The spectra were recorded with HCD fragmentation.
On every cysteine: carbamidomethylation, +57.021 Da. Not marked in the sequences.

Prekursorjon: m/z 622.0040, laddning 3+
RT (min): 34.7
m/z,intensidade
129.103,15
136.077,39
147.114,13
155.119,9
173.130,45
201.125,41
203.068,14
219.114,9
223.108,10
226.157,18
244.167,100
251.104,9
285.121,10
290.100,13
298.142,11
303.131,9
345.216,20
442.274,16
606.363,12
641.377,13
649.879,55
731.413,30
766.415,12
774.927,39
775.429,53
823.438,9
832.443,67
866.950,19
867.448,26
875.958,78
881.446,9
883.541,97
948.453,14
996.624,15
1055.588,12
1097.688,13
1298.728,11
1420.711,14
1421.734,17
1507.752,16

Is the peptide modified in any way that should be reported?
No modification to report.

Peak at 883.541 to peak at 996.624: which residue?
The separation is 113.083, consistent with leucine or isoleucine (L/I) at residue mass 113.084.

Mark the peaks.
883.541 = y8 | 442.274 = y8++ | 996.624 = y9 | 606.363 = y11++ | 649.879 = y12++ | 731.413 = y13++ | 774.927 = y14++ | 832.443 = y15++ | 875.958 = y16++ | 201.125 = b2 | 766.415 = y14-NH3++ | 823.438 = y15-H2O++ | 866.950 = y16-H2O++ | 867.448 = y16-NH3++ | 298.142 = b3-H2O | 173.130 = a2 | 203.068 = internal SD | 223.108 = internal SY-CO | 251.104 = internal SY | 285.121 = internal SNT-H2O | 290.100 = internal SDS | 303.131 = internal SNT | 136.077 = Imm-Y | 775.429 = y14++ M+1

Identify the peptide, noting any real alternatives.
LSDSYSNTLPVRKSVTP [almost certain]

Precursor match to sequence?
Error in ppm: +8.8 (calculated m/z 621.9985).